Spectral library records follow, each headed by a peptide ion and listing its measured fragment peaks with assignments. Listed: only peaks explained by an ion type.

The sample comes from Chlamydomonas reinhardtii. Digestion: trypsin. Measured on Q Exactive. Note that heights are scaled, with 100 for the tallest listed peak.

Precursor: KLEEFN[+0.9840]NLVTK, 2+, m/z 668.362
438.712, 5 <b(7)++>;
482.260, 3 <b(4)-H2O>;
574.357, 6 <y(5)>;
647.344, 6 <b(5)>;
659.352, 5 <precursor-H2O++>;
689.375, 9 <y(6)>;
762.372, 7 <b(6)>;
965.499, 5 <y(8)>;
989.502, 2 <b(8)>;
1076.534, 2 <y(9)-H2O>;
1077.531, 6 <y(9)-NH3>;
1088.568, 7 <b(9)>;
1094.540, 10 <y(9)>;
1207.619, 13 <y(10)>;
1335.715, 100 <precursor>
Match confidence: 0.99